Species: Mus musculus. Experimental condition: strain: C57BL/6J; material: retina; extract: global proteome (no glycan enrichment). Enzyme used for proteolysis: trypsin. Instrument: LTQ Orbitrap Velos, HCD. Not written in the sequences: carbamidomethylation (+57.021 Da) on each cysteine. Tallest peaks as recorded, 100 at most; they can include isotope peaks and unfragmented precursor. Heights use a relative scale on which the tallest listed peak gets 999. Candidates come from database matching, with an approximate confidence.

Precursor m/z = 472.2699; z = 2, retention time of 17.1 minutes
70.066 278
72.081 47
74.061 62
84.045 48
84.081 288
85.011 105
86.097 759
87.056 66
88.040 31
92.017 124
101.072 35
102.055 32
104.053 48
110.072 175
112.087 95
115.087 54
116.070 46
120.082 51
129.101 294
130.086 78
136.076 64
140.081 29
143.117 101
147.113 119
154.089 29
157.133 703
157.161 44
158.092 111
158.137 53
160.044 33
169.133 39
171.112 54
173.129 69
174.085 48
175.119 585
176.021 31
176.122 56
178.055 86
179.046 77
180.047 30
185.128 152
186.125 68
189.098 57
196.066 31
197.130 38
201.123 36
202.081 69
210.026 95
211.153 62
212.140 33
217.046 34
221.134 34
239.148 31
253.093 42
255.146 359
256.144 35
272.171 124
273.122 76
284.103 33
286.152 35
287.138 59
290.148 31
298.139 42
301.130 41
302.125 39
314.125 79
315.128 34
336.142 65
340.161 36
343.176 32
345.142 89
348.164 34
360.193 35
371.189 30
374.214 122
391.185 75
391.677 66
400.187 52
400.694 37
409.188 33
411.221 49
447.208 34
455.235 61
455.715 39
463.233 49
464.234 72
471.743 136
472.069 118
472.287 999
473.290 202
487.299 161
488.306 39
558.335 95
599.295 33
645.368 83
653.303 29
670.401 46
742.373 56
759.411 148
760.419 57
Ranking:
1. AINSALAQR (prob. 0.99)
Elemental formula: C39H70N14O13 | Calculated monoisotopic mass: 942.5247 Da | Intensity explained: 34% | Backbone bonds with an ion: 6 of 8 | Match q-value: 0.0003 | Source protein: Transcription initiation factor IIA subunit 2 (Gtf2a2, Q80ZM7) | Residues: 43-51 | Taxon: Mus musculus | Neutral mass: 942.525 Da | Order taken from the database: A1-I2, A7-Q8
Matched peaks: 175.119 -> y1, 374.214 -> y3, 487.299 -> y4, 558.335 -> y5, 645.368 -> y6, 759.411 -> y7, 185.128 -> b2, 158.092 -> y1-NH3, 286.152 -> y2-NH3, 157.133 -> a2, 84.045 -> imm. Q-NH3, 86.097 -> imm. L/I, 87.056 -> imm. N, 101.072 -> imm. Q, 112.087 -> imm. R-NH3, 158.137 -> a2+i, 176.122 -> y1+i, 488.306 -> y4+i, 760.419 -> y7+i